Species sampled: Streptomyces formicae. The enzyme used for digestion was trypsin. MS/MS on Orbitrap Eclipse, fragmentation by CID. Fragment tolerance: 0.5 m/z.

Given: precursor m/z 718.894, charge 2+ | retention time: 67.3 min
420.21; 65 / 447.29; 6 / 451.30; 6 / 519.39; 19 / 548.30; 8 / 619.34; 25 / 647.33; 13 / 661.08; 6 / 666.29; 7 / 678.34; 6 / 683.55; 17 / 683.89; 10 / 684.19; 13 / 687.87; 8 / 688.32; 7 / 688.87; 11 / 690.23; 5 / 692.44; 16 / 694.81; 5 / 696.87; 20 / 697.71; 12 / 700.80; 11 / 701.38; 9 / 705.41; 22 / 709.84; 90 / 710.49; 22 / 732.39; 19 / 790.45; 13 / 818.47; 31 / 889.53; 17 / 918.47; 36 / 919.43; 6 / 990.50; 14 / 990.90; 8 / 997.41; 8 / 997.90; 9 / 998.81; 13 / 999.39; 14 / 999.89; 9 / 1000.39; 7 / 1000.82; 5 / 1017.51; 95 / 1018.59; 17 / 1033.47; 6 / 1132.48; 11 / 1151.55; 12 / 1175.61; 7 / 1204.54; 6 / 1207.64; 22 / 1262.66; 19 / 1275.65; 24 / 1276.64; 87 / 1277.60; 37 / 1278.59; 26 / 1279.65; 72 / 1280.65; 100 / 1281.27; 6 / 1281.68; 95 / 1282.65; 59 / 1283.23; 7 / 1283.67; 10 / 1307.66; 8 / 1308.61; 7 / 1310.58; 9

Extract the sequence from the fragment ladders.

The 2+ precursor at m/z 718.894 corresponds to a neutral mass of 1435.773 Da.

From the C-terminus, the y series, with water plus one proton (19.018) as its origin:
y ion 447.29: +428.27 = a gap, left open
y ion 548.30: +101.01 = T
y ion 619.34: +71.04 = A
y ion 732.39: +113.05 = L/I
y ion 918.47: +186.08 = W
y ion 1017.51: +99.04 = V
The gap from the last y ion to the whole peptide (MH+) is 419.27, which corresponds to D with the terminal +304.21

b series, read from the N-terminus, starting from a proton (1.007):
b1 420.21: +419.20 = D with the terminal +304.21
b2 519.39: +99.18 = V
b3 705.41: +186.02 = W
b4 818.47: +113.06 = L/I
b5 889.53: +71.06 = A
b6 990.50: +100.97 = T
b ion 1175.61: +185.11 = maybe A + N, or G + Q; order not shown
b ion 1262.66: +87.05 = S
Last b ion to MH+ minus water: 156.11 = R

Sequence with mass gaps: [TMTpro]-DVWLAT[185.11]SR. L is written for L/I.

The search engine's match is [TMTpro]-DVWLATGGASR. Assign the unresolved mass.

185.11: GGA, 185.080 by calculation
Total: 1435.774 Da calculated, 1435.773 Da from the precursor.

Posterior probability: 99%
Peaks accounted for: 1017.51 y10 | 709.84 precursor-H2O++ | 420.21 b1 | 918.47 y9 | 818.47 b4 | 619.34 y7 | 705.41 b3 | 1262.66 b10 | 519.39 b2 | 732.39 y8 | 889.53 b5 | 1018.59 y10 M+1 | 990.50 b6 | 790.45 a4 | 548.30 y6 | 1175.61 b9 | 688.32 b3-NH3 | 447.29 y5 | 919.43 y9 M+1